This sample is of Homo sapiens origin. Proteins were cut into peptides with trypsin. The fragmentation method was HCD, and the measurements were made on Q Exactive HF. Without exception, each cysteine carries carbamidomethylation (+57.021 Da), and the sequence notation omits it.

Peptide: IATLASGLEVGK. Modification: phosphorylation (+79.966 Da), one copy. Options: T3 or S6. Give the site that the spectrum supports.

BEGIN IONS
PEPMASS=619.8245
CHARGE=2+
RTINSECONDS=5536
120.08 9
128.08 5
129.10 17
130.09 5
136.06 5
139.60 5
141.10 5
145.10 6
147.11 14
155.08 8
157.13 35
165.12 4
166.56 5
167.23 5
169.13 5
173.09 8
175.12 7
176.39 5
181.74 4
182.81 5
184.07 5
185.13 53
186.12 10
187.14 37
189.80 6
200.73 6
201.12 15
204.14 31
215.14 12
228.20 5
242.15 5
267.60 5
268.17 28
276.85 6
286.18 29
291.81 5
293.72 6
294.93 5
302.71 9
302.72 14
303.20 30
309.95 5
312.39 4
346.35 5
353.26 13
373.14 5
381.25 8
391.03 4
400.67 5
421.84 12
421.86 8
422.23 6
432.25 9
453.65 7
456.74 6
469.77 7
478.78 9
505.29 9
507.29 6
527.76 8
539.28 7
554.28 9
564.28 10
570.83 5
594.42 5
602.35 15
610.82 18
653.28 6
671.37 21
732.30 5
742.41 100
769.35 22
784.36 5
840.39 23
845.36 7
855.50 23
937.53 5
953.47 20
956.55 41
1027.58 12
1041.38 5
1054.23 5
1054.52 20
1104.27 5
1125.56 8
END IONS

So it is S6: IATLAS(ph)GLEVGK. The observation of y7 at 769.35, y8 at 840.39 and y9 at 953.47 is consistent with S6 and inconsistent with T3.

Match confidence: secure
Ion assignments:
ion	m/z
y1	147.11
y2	204.14
y3	303.20
y4	432.25
y6	602.35
y7	769.35
y8	840.39
y9	953.47
y10	1054.52
y10^2	527.76
y11	1125.56
b2	185.13
b3	286.18
y1-H2O	129.10
y1-NH3	130.09
y2-H2O	186.12
y7-H3PO4	671.37
y8-H3PO4	742.41
y9-H3PO4	855.50
y10-H3PO4	956.55
y10-H3PO4^2	478.78
y11-H3PO4	1027.58
y11-H2O^2	554.28
b3-H2O	268.17
b4-H2O	381.25
b10-H3PO4	937.53
a2	157.13
prec-H3PO4^2	570.83
prec-H2O^2	610.82
AT-CO internal	145.10
AT-H2O internal	155.08
AT internal	173.09
TL-CO internal	187.14
TL internal	215.14